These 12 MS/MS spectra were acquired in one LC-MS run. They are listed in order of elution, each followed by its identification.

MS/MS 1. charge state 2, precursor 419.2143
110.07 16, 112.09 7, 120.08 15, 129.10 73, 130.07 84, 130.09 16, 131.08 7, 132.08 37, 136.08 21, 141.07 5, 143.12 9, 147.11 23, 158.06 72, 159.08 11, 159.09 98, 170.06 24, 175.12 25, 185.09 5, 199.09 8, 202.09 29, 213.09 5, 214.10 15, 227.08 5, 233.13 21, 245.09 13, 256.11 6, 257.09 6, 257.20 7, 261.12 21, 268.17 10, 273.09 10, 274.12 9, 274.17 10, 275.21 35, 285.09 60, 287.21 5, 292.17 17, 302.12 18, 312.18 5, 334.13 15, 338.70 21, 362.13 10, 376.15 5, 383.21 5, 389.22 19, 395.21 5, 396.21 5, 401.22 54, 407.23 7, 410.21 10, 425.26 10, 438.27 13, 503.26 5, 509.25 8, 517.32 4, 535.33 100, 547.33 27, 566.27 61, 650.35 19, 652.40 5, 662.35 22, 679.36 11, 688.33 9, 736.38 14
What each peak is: 112.09 imm(R-NH3) | 131.08 a2 | 136.08 imm(Y) | 141.07 b2-H2O | 159.08 b2 | 175.12 y1 | 395.21 y3 | 410.21 parent-H2O 2+ | 509.25 y4 | 566.27 y5 | 679.36 y6 | 736.38 y7
Ranking:
  TGIGNGYR | high, 90%

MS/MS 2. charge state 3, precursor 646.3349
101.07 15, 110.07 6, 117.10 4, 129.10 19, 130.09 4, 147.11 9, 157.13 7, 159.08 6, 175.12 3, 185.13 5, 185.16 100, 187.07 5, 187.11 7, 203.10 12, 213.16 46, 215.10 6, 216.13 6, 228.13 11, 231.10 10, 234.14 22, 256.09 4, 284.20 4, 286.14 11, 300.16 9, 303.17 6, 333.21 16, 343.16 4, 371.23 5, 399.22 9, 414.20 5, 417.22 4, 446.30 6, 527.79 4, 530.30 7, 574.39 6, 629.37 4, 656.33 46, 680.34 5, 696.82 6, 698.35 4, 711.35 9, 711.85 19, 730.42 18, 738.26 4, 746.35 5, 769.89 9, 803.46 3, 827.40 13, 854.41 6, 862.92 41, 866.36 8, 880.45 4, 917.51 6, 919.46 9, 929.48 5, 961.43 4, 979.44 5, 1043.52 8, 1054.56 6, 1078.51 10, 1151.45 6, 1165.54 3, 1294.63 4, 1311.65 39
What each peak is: 101.07 imm(Q) | 110.07 imm(H) | 129.10 y1-H2O | 130.09 y1-NH3 | 147.11 y1 | 157.13 int LA-CO | 159.08 int AD-CO | 185.13 int LA | 185.16 a2 | 187.07 int AD | 187.11 int VS | 213.16 b2 | 215.10 int DV | 216.13 y2-H2O | 228.13 int VQ | 234.14 y2 | 284.20 b3 | 286.14 int ADV | 300.16 int LAD | 333.21 y3 | 343.16 int DVQ | 371.23 a4 | 399.22 b4 | 414.20 int ADVQ | 446.30 y4 | 527.79 y9 2+ | 574.39 y5 | 656.33 y11 2+ | 711.35 y12-H2O 2+ | 711.85 y12-NH3 2+ | 738.26 int PC[Carbamidomethyl]HNND | 746.35 b13 2+ | 769.89 y13 2+ | 803.46 y7 | 827.40 y14 2+ | 854.41 y15-NH3 2+ | 862.92 y15 2+ | 917.51 y8 | 919.46 y16 2+ | 1054.56 y9 | 1294.63 y11-NH3 | 1311.65 y11
Ranking:
  VLADVQPC[Carbamidomethyl]HNNDKIVSK | very high, 99%

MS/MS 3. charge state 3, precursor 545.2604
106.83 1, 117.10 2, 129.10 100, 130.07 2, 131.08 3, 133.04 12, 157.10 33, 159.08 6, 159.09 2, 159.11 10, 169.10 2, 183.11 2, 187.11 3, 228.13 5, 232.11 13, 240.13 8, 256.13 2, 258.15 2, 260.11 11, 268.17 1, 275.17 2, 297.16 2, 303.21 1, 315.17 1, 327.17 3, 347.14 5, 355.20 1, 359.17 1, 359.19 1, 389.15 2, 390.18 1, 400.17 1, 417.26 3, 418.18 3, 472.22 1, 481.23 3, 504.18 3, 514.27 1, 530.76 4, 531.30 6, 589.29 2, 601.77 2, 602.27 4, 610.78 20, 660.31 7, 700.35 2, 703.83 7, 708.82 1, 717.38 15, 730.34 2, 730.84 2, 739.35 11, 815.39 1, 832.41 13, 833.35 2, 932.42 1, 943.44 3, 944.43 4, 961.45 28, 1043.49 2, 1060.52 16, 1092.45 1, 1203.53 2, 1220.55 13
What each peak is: 129.10 a2 | 131.08 int AS-CO | 133.04 imm(C(cam)) | 157.10 b2 | 159.08 int AS | 159.09 imm(W) | 159.11 int SV-CO | 169.10 int SV-H2O | 187.11 int SV | 228.13 b3 | 232.11 int VC[Carbamidomethyl]-CO | 240.13 int VAS-H2O | 258.15 int VAS | 260.11 int VC[Carbamidomethyl] | 297.16 b4-H2O | 303.21 y2 | 315.17 b4 | 347.14 int SVC[Carbamidomethyl] | 359.17 int VC[Carbamidomethyl]V | 359.19 y5 2+ | 389.15 int C[Carbamidomethyl]VE | 417.26 y3 | 418.18 int ASVC[Carbamidomethyl] | 472.22 y7-H2O 2+ | 481.23 y7 2+ | 504.18 int C[Carbamidomethyl]VED | 514.27 y4-NH3 | 530.76 y8 2+ | 531.30 y4 | 601.77 y9-H2O 2+ | 602.27 y9-NH3 2+ | 610.78 y9 2+ | 660.31 y10 2+ | 700.35 y5-NH3 | 703.83 y11 2+ | 717.38 y5 | 730.34 y12-H2O 2+ | 730.84 y12-H2O 2+ 13C | 739.35 y12 2+ | 832.41 y6 | 943.44 y7-H2O | 944.43 y7-NH3 | 961.45 y7 | 1043.49 y8-NH3 | 1060.52 y8 | 1203.53 y9-NH3 | 1220.55 y9
Ranking:
  GVASVC[Carbamidomethyl]VEDWNNRK | high, 90%

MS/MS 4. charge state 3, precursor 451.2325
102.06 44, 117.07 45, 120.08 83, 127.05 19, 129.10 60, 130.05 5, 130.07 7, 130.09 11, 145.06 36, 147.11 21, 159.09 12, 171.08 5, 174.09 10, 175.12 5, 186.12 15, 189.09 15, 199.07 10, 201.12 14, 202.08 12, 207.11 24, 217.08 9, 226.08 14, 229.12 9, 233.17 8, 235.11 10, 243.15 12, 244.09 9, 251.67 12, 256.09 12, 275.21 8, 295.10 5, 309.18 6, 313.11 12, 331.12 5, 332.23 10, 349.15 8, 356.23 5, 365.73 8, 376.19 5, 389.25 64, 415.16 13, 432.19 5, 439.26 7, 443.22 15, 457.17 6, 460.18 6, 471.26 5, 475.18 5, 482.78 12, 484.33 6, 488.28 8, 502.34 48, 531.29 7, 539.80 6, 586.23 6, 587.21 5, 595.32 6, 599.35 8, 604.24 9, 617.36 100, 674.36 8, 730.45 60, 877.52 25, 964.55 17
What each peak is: 102.06 imm(E) | 117.07 a2 | 120.08 imm(F) | 127.05 b2-H2O | 129.10 y1-H2O | 130.09 y1-NH3 | 145.06 b2 | 147.11 y1 | 174.09 int NS-CO | 186.12 int GK | 189.09 int SE-CO | 199.07 int SE-H2O | 201.12 int ID-CO | 202.08 int NS | 207.11 int SF-CO | 217.08 int SE | 226.08 int EN-H2O | 229.12 int ID | 235.11 int SF | 243.15 int GGK | 244.09 int EN | 251.67 y5 2+ | 256.09 b3-H2O | 275.21 y2 | 309.18 y6 2+ | 313.11 int SEN-H2O | 331.12 int SEN | 332.23 y3 | 349.15 int NSF | 356.23 int LGGK | 365.73 y7 2+ | 376.19 int FID | 389.25 y4 | 439.26 y8 2+ | 457.17 b5-H2O | 475.18 b5 | 482.78 y9 2+ | 502.34 y5 | 531.29 y10-NH3 2+ | 539.80 y10 2+ | 595.32 y11-H2O 2+ | 599.35 y6-H2O | 604.24 b6-H2O | 617.36 y6 | 730.45 y7 | 877.52 y8 | 964.55 y9
Ranking:
  GSENSFIDLGGKK | very high, 99%

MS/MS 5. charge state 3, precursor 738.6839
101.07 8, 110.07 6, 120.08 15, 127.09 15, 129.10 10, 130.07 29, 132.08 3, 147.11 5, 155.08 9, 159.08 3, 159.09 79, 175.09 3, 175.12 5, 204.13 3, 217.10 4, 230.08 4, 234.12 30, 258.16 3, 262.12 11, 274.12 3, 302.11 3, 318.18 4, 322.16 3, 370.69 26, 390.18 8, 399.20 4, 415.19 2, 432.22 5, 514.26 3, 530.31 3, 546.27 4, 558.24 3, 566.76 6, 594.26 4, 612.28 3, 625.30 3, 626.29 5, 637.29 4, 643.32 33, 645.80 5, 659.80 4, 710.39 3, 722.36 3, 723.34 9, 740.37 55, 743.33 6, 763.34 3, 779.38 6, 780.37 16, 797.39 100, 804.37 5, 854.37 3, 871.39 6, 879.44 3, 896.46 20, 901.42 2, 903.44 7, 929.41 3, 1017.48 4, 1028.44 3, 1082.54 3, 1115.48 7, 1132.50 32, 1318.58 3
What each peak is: 101.07 imm(Q) | 120.08 imm(F) | 127.09 int GP-CO | 129.10 y1-H2O | 147.11 y1 | 155.08 int GP | 159.09 imm(W) | 204.13 y2 | 230.08 int ND | 234.12 a2 | 262.12 b2 | 274.12 int DW-CO | 302.11 int DW | 318.18 y3 | 322.16 y6 2+ | 370.69 y7 2+ | 390.18 b3 | 399.20 y8 2+ | 415.19 y4-NH3 | 432.22 y4 | 546.27 y5 | 558.24 b10-NH3 2+ | 566.76 b10 2+ | 594.26 int PPNNNG | 626.29 y6-NH3 | 643.32 y6 | 659.80 b11 2+ | 723.34 y7-NH3 | 740.37 y7 | 780.37 y8-NH3 | 797.39 y8 | 804.37 b7 | 879.44 y9-NH3 | 896.46 y9 | 903.44 b8 | 1017.48 b9 | 1082.54 y10 | 1115.48 b10-NH3 | 1132.50 b10 | 1318.58 b11
Ranking:
  NFQNGKDVNDWVGPPNNNGK | very high, 99%

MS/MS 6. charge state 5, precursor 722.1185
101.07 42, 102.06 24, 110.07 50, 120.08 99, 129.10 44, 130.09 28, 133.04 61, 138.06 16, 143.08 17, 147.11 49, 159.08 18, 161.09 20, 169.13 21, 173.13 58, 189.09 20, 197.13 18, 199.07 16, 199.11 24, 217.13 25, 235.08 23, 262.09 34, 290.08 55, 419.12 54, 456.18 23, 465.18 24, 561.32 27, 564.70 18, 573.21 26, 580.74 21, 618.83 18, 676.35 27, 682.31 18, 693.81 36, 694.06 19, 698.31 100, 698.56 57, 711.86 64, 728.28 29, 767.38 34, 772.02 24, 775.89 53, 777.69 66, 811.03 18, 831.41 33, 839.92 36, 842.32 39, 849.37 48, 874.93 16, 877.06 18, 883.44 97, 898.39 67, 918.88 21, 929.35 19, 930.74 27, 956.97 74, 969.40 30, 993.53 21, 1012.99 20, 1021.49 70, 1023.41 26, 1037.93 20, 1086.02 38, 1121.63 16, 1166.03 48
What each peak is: 101.07 imm(Q) | 102.06 imm(E) | 110.07 imm(H) | 120.08 imm(F) | 129.10 y1-H2O | 130.09 y1-NH3 | 133.04 imm(C(cam)) | 147.11 y1 | 161.09 a2 | 173.13 y3 2+ | 189.09 b2 | 235.08 int SM[Oxidation] | 262.09 int TC[Carbamidomethyl] | 290.08 int C[Carbamidomethyl]E | 419.12 int C[Carbamidomethyl]EE | 456.18 b8-H2O 2+ | 465.18 b8 2+ | 561.32 y9 2+ | 573.21 b10-H2O 2+ | 618.83 y10 2+ | 676.35 y11 2+ | 711.86 y12 2+ | 728.28 b6 | 767.38 y13-NH3 2+ | 775.89 y13 2+ | 777.69 y19 3+ | 831.41 y14-NH3 2+ | 839.92 y14 2+ | 842.32 b7 | 874.93 y15-NH3 2+ | 883.44 y15 2+ | 929.35 b8 | 956.97 y16 2+ | 993.53 y8 | 1012.99 y17-NH3 2+ | 1021.49 y17 2+ | 1086.02 y18 2+ | 1121.63 y9 | 1166.03 y19 2+
Ranking:
  STC[Carbamidomethyl]HNQNSM[Oxidation]SIC[Carbamidomethyl]EEFSQQADDKGC[Carbamidomethyl]FRQVVK | very high, 99%

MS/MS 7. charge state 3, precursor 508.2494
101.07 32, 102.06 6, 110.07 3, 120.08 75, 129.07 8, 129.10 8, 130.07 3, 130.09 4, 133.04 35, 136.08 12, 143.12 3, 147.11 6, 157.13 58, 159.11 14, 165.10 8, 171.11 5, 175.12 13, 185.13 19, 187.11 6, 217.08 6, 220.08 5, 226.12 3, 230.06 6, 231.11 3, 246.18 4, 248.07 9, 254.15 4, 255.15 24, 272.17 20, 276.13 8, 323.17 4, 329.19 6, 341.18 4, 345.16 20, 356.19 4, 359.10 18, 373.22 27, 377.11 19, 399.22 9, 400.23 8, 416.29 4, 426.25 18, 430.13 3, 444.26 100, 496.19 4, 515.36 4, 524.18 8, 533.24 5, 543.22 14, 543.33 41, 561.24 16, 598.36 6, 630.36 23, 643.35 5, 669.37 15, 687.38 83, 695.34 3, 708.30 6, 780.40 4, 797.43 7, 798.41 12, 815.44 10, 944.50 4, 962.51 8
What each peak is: 101.07 imm(Q) | 102.06 imm(E) | 120.08 imm(F) | 133.04 imm(C(cam)) | 143.12 int VA-CO | 157.13 a2 | 159.11 int SV-CO | 171.11 int VA | 175.12 y1 | 185.13 b2 | 187.11 int SV | 217.08 int SE | 220.08 int C[Carbamidomethyl]S-CO | 230.06 int C[Carbamidomethyl]S-H2O | 248.07 int C[Carbamidomethyl]S | 255.15 y2-NH3 | 272.17 y2 | 276.13 int FQ | 345.16 b3 | 356.19 y3-NH3 | 359.10 int C[Carbamidomethyl]SE-H2O | 373.22 y3 | 377.11 int C[Carbamidomethyl]SE | 399.22 y8-H2O 2+ | 426.25 y4-H2O | 444.26 y4 | 524.18 int C[Carbamidomethyl]SEF | 533.24 a5 | 543.22 b5-H2O | 543.33 y5 | 561.24 b5 | 630.36 y6 | 669.37 y7-H2O | 687.38 y7 | 708.30 b6 | 797.43 y8-H2O | 798.41 y8-NH3 | 815.44 y8 | 944.50 y9-H2O | 962.51 y9
Ranking:
  ALC[Carbamidomethyl]SEFQGSVATPR | very high, 99%

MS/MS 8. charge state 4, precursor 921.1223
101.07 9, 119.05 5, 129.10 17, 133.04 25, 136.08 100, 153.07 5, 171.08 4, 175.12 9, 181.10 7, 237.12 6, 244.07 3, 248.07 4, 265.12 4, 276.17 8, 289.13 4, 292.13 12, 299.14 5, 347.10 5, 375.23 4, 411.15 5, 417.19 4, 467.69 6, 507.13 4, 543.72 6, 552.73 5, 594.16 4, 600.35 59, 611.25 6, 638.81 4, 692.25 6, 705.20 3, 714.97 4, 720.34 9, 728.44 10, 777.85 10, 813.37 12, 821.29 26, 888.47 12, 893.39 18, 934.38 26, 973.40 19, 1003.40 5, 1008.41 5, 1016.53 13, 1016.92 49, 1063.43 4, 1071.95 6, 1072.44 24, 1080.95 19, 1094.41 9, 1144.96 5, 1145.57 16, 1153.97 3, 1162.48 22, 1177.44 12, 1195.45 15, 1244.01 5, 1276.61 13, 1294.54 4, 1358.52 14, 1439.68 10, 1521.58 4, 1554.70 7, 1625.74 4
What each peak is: 101.07 imm(Q) | 133.04 imm(C(cam)) | 136.08 imm(Y) | 175.12 y1 | 237.12 int TY-CO | 248.07 int SC[Carbamidomethyl] | 265.12 int TY | 276.17 y2 | 289.13 b2 | 292.13 int YQ | 347.10 int C[Carbamidomethyl]AD | 375.23 y3 | 411.15 b6 2+ | 417.19 b3 | 467.69 b7 2+ | 507.13 int C[Carbamidomethyl]C[Carbamidomethyl]AD | 600.35 y5 | 638.81 y10 2+ | 692.25 b5 | 720.34 y11 2+ | 728.44 y6 | 777.85 y12 2+ | 813.37 y13 2+ | 821.29 b6 | 888.47 y7 | 893.39 y14 2+ | 934.38 b7 | 973.40 y15 2+ | 1008.41 y16-NH3 2+ | 1016.53 y8 | 1016.92 y16 2+ | 1071.95 y17-H2O 2+ | 1072.44 y17-NH3 2+ | 1080.95 y17 2+ | 1094.41 b8 | 1145.57 y9 | 1153.97 y18-NH3 2+ | 1162.48 y18 2+ | 1177.44 b9-H2O | 1195.45 b9 | 1244.01 y19 2+ | 1276.61 y10 | 1294.54 y20 2+ | 1358.52 b10 | 1439.68 y11 | 1521.58 b11 | 1554.70 y12 | 1625.74 y13
Ranking:
  KC[Carbamidomethyl]QC[Carbamidomethyl]DELC[Carbamidomethyl]TYYQSC[Carbamidomethyl]C[Carbamidomethyl]ADYMEQC[Carbamidomethyl]KPQVTR | very high, 99%

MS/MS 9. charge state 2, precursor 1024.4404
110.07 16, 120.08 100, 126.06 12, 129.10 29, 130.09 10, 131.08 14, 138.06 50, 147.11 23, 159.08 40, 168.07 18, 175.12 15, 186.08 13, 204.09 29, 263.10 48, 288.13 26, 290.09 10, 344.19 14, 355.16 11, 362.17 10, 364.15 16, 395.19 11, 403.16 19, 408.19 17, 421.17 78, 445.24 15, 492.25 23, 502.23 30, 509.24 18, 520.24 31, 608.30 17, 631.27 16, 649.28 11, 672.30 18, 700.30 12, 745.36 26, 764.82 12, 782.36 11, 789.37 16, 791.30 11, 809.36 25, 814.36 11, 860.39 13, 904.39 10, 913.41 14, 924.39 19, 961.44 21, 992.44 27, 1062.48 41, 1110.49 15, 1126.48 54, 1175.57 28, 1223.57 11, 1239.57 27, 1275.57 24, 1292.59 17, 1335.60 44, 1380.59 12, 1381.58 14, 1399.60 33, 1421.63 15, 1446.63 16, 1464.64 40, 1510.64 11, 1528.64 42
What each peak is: 110.07 imm(H) | 120.08 imm(F) | 129.10 y1-H2O | 130.09 y1-NH3 | 131.08 a2 | 147.11 y1 | 159.08 b2 | 263.10 int FD | 288.13 b3-H2O | 344.19 y4-CH4SO | 362.17 int FDV | 364.15 int TFD | 403.16 b4-H2O | 408.19 y4 | 421.17 b4 | 445.24 y5-CH4SO | 492.25 a5 | 502.23 b5-H2O | 509.24 y5 | 520.24 b5 | 608.30 y6-CH4SO | 631.27 b6-H2O | 649.28 b6 | 672.30 y6 | 700.30 y12 2+ | 745.36 y7-CH4SO | 764.82 y13 2+ | 782.36 y14-CH4SO 2+ | 791.30 b7-H2O | 809.36 y7 | 814.36 y14 2+ | 860.39 y8-CH4SO | 904.39 b8-H2O | 924.39 y8 | 961.44 y9-CH4SO | 992.44 parent-CH4SO 2+ | 1062.48 y10-CH4SO | 1126.48 y10 | 1175.57 y11-CH4SO | 1239.57 y11 | 1335.60 y12-CH4SO | 1381.58 y12-H2O | 1399.60 y12 | 1464.64 y13-CH4SO | 1510.64 y13-H2O | 1528.64 y13
Ranking:
  GTFDVEC[Carbamidomethyl]LTTDHYTGGM[Oxidation]K | very high, 99%

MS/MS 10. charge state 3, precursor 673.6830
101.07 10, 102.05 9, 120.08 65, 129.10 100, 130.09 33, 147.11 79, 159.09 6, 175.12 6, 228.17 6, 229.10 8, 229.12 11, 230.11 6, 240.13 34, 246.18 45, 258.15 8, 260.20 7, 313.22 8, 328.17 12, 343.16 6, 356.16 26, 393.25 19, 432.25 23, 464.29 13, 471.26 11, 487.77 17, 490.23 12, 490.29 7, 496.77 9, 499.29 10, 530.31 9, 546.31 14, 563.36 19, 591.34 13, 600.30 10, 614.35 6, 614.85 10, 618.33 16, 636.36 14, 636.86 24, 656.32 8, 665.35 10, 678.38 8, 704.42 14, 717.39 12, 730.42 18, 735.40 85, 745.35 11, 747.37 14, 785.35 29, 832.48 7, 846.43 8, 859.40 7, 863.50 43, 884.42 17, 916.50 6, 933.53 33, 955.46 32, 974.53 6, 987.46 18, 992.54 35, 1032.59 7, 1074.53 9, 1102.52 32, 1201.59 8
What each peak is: 101.07 imm(Q) | 102.05 imm(E) | 129.10 y1-H2O | 130.09 y1-NH3 | 147.11 y1 | 260.20 y2 | 313.22 b3 | 490.29 y4 | 499.29 b5 | 591.34 y5 | 704.42 y6 | 745.35 b7 | 832.48 y7 | 859.40 b8 | 916.50 y8-NH3 | 933.53 y8 | 987.46 b9 | 1032.59 y9
Ranking:
  KAIGEMDNQVTQLTTELK | very high, 99%

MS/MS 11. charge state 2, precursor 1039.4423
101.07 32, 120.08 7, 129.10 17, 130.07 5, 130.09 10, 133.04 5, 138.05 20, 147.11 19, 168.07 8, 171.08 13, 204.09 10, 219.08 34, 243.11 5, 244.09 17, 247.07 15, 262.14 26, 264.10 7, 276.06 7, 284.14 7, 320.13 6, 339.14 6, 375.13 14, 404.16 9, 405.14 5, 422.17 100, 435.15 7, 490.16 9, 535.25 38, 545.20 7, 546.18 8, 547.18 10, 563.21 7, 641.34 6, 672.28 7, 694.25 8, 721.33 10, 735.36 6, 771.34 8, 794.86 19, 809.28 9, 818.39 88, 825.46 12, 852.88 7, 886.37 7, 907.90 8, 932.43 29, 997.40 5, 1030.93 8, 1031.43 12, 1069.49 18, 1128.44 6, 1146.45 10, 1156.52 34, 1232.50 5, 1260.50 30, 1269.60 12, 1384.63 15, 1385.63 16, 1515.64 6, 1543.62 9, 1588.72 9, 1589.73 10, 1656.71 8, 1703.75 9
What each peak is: 101.07 imm(Q) | 120.08 imm(F) | 129.10 y1-H2O | 130.09 y1-NH3 | 133.04 imm(C(cam)) | 147.11 y1 | 219.08 a2 | 244.09 int QD | 247.07 b2 | 262.14 y2 | 276.06 int C[Carbamidomethyl]D | 284.14 int PW | 320.13 int DGF | 339.14 int SHN | 375.13 b3 | 404.16 y3-H2O | 405.14 y3-NH3 | 422.17 y3 | 435.15 int DGFD | 490.16 b4 | 535.25 y4 | 547.18 b5 | 672.28 int PWIC[Carbamidomethyl]D | 694.25 b6 | 721.33 y5 | 794.86 y13 2+ | 809.28 b7 | 818.39 y6 | 907.90 y15-NH3 2+ | 932.43 y7 | 1030.93 parent-NH3 2+ | 1031.43 parent-NH3 2+ 13C | 1069.49 y8 | 1128.44 b10-H2O | 1146.45 b10 | 1156.52 y9 | 1232.50 a11 | 1260.50 b11 | 1269.60 y10 | 1384.63 y11 | 1385.63 y11 13C | 1515.64 a13 | 1543.62 b13 | 1588.72 y13 | 1589.73 y13 13C | 1656.71 b14 | 1703.75 y14
Ranking:
  DMQDGFDISHNPWIC[Carbamidomethyl]DK | very high, 99%

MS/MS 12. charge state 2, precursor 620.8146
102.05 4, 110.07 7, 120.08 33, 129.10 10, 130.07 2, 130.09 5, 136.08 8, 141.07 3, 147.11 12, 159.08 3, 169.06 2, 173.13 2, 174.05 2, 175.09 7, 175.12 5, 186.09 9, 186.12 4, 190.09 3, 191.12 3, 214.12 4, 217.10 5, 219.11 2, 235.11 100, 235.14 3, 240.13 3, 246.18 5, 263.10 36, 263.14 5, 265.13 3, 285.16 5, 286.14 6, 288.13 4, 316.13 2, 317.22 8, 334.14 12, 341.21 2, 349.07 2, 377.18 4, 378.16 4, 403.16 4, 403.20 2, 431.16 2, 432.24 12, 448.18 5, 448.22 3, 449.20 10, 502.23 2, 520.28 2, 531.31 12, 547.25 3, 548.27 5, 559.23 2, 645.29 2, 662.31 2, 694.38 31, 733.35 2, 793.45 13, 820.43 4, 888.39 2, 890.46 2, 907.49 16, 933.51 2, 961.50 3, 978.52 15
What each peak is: 120.08 imm(F) | 129.10 y1-H2O | 130.09 y1-NH3 | 136.08 imm(Y) | 147.11 y1 | 186.09 int AN | 186.12 int NV-CO | 191.12 int FA-CO | 214.12 int NV | 219.11 int FA | 235.11 a2 | 235.14 int VY-CO | 246.18 y2 | 263.10 b2 | 263.14 int VY | 285.16 int ANV | 286.14 int VDA | 316.13 b3-H2O | 317.22 y3 | 334.14 b3 | 377.18 int NVY | 378.16 int YVD | 431.16 b4-NH3 | 432.24 y4 | 448.18 b4 | 448.22 int ANVY | 449.20 int YVDA | 531.31 y5 | 547.25 b5 | 694.38 y6 | 793.45 y7 | 890.46 y8-NH3 | 907.49 y8 | 961.50 y9-NH3 | 978.52 y9
Ranking:
  DFANVYVDAVK | very high, 99%

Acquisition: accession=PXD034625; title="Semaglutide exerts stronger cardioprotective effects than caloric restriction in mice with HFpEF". The sample derives from Mus musculus. Enzyme: trypsin. Fragmentation | HCD.